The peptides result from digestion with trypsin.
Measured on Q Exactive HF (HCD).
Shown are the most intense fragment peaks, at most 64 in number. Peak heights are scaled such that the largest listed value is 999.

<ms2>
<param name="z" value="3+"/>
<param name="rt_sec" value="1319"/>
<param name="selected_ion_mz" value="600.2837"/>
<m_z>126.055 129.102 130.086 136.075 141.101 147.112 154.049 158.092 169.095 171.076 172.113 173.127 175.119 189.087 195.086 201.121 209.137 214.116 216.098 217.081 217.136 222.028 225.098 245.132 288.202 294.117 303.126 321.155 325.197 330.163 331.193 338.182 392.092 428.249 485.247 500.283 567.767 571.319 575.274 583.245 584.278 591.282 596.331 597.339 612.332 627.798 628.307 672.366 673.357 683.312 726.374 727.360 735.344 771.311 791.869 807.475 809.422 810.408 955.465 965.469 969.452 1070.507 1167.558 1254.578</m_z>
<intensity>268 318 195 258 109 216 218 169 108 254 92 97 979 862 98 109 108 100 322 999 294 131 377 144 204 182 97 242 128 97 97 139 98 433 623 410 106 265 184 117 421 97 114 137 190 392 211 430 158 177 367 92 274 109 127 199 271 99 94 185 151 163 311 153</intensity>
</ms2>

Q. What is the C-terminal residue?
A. Arginine (R).

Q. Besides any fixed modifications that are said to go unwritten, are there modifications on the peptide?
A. Yes (carbamidomethylation on C9).

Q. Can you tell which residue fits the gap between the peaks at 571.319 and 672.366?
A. The match is threonine (T): gap 101.047, residue mass 101.048.

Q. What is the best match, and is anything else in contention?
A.
1. SEISQSPTC(+57.02)HTAPVER - high

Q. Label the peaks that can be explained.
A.
141.101 int AP-CO
158.092 y1-NH3+
169.095 int AP
173.127 int IS-CO
175.119 y1+
189.087 a2+
201.121 int IS
216.098 int SQ
217.081 b2+
330.163 b3+
500.283 y4+
571.319 y5+
575.274 y10-H2O++
584.278 y10++
627.798 y11++
672.366 y6+
683.312 y12-NH3++
735.344 y13++
809.422 y7+
969.452 y8+
1070.507 y9+
1167.558 y10+
1254.578 y11+